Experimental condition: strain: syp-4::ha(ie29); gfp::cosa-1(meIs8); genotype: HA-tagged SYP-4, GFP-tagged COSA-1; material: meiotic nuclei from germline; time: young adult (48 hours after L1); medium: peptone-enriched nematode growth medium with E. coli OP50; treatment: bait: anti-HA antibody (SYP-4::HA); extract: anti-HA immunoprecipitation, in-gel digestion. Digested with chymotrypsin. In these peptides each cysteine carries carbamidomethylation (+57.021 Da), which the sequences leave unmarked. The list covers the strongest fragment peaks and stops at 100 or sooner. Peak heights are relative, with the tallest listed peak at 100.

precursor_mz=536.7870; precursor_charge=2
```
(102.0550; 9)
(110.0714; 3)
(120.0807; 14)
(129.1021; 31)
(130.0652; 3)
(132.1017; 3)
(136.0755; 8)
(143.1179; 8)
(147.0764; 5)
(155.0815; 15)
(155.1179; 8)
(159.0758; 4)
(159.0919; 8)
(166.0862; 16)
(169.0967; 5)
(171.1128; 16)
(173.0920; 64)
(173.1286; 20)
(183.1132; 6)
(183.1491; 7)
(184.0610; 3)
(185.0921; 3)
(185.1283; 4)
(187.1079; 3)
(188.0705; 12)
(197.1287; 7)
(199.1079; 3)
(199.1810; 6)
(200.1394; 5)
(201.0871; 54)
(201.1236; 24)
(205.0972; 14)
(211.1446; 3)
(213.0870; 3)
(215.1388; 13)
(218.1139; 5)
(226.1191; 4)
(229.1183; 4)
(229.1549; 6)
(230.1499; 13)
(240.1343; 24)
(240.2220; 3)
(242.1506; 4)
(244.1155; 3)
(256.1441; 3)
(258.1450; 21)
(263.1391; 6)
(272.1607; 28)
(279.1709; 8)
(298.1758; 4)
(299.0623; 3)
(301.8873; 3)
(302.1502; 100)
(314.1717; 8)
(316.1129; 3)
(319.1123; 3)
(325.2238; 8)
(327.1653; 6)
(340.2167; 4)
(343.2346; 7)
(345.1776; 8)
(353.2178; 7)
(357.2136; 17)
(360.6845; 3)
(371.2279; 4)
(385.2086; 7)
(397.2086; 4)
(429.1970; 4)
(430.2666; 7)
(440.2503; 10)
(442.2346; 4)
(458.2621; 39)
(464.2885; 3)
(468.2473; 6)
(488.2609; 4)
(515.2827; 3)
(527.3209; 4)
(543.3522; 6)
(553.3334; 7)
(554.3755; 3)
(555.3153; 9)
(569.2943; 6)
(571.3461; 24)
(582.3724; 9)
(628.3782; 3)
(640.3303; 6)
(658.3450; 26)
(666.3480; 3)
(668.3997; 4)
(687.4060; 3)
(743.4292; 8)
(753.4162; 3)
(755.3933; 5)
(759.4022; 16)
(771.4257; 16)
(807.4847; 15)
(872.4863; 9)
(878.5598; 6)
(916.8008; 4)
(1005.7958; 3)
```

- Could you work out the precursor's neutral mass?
  Taking the proton mass 1.00728 off the m/z and then multiplying by 2 gives 1071.559 Da.

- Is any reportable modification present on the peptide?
  Nope.

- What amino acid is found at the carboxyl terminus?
  W, tryptophan.

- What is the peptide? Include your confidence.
  AEITKDLPW, probability 0.99

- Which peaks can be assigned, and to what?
  102.0550 [imm. E], 159.0919 [imm. W], 173.0920 [a2], 201.0871 [b2], 205.0972 [y1], 272.1607 [b5++], 302.1502 [y2], 314.1717 [b3], 325.2238 [int(ITK-H2O)], 327.1653 [int(TKD-H2O)], 343.2346 [int(ITK)], 345.1776 [int(TKD)], 357.2136 [int(KDL)], 397.2086 [b4-H2O], 458.2621 [int(ITKD)], 640.3303 [b6-H2O], 658.3450 [b6], 743.4292 [a7], 753.4162 [b7-H2O], 759.4022 [y6], 771.4257 [b7], 872.4863 [y7]

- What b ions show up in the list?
  b2, b3, b5, b6 and b7.

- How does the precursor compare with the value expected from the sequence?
  The theoretical m/z is 536.7873, which gives an error of -0.6 ppm.

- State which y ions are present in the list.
  y1, y2, y6 and y7.